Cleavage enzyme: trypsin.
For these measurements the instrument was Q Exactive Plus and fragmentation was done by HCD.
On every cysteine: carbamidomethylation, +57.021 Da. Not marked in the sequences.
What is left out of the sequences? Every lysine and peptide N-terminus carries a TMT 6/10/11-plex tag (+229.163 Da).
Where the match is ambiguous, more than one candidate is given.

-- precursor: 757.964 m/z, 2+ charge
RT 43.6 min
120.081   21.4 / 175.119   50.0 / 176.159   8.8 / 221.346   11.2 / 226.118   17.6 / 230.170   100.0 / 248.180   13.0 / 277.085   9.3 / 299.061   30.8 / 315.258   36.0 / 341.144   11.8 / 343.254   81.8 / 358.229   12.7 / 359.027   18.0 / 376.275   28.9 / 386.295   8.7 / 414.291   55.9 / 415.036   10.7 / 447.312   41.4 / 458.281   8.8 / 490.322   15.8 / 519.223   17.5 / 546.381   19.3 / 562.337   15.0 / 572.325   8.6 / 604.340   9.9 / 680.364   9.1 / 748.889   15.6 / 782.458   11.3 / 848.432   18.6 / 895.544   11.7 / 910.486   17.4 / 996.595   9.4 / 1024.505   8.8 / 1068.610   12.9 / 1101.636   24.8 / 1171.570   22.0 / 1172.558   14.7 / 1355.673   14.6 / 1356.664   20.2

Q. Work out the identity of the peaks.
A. 230.170 [cleaved tag], 343.254 [b1], 414.291 [b2], 447.312 [y2], 315.258 [a1], 376.275 [y1], 1101.636 [y8], 562.337 [y3], 1068.610 [b8], 386.295 [a2]

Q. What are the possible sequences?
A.
1. LAPLTLDDAK - 99%